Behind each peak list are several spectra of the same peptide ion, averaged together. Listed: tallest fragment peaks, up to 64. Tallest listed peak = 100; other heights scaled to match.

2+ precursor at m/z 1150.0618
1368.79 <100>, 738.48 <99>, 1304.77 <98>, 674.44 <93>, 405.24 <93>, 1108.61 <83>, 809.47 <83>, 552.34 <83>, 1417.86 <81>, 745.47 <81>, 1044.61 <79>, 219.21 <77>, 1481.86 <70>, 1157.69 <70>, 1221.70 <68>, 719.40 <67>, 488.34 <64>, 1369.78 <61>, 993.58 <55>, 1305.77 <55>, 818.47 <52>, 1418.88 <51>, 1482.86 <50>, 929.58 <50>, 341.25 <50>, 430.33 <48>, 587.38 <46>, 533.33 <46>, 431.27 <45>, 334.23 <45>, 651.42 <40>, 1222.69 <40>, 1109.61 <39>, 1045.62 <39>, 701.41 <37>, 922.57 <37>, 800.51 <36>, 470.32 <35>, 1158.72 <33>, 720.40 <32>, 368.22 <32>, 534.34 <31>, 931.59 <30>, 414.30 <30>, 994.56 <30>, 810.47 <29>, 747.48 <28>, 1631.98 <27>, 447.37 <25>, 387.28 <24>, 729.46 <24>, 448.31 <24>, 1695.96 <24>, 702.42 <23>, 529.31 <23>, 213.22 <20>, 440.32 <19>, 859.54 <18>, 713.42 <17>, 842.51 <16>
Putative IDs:
#1 AFADAGADVLFIDALASVEEM[+15.9949]K (near certain, 99%)
Calculated monoisotopic mass: 2298.1090 Da; Bond coverage: 15 of 21; Order not shown by the fragments: A1-F2, A3-D4, A5-G6, E19-K22
Explained peaks: 219.21: b2; 387.28: b4-H2O; 405.24: b4; 533.33: b6; 552.34: y4; 651.42: y5; 701.41: b8-H2O; 719.40: b8; 720.40: b8 13C; 738.48: y6; 800.51: b9-H2O; 809.47: y7; 810.47: y7 13C; 818.47: b9; 922.57: y8; 931.59: b10; 993.58: y9; 994.56: y9 13C; 1108.61: y10; 1109.61: y10 13C; 1221.70: y11; 1222.69: y11 13C; 1368.79: y12; 1369.78: y12 13C; 1481.86: y13; 1482.86: y13 13C; 1695.96: y15

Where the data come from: The analysed material came from Zea mays. Method used for fragmentation: HCD. Fragment tolerance: 0.5 m/z.